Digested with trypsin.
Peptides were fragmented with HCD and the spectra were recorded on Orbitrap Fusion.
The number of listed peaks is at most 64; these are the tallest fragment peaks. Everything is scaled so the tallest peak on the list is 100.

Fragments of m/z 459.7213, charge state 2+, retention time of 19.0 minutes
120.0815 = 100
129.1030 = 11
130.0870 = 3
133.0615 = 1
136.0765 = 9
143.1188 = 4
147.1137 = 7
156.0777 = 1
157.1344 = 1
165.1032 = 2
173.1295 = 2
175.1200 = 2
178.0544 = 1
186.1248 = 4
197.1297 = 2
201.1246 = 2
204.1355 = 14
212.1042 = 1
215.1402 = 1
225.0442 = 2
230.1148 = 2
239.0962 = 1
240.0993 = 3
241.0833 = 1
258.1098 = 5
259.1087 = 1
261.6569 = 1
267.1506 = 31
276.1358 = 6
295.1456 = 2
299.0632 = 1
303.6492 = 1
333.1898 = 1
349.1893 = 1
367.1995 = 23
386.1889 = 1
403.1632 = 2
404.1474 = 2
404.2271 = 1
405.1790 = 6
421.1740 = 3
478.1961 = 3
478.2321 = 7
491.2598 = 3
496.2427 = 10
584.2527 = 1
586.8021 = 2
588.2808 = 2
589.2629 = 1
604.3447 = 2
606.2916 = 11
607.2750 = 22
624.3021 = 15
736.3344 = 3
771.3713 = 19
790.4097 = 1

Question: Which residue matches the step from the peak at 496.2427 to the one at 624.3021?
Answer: The peaks are 128.0594 apart, matching glutamine (Q) with residue mass 128.0586.

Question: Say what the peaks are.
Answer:
147.1137	y1 +K
204.1355	y2 +G
367.1995	y3 +Y
496.2427	y4 +E
624.3021	y5 +Q
771.3713	y6 +F
386.1889	y6^2
295.1456	b2 +FF
129.1030	y1-H2O
130.0870	y1-NH3
186.1248	y2-H2O
349.1893	y3-H2O
478.2321	y4-H2O
606.2916	y5-H2O
607.2750	y5-NH3
303.6492	y5-H2O^2
267.1506	a2
230.1148	QE-CO internal
240.0993	QE-H2O internal
258.1098	QE internal
276.1358	FQ internal
403.1632	QEY-H2O internal
405.1790	FQE internal
421.1740	QEY internal
478.1961	QEYG internal
120.0815	Imm-F
136.0765	Imm-Y

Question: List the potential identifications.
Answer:
1. FFQEYGK (prob. 99%)

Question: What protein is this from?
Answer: Cytochrome c family protein (KsCSTR_29640, Q1Q5N8, Kuenenia stuttgartiensis), residues 325 to 331.

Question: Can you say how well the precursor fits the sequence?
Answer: m/z calculated: 459.7214. Resulting error: -0.3 ppm.

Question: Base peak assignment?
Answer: The ion at m/z 120.0815 is Imm-F, corresponding to the immonium ion of phenylalanine.

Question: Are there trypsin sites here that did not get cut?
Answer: No, none.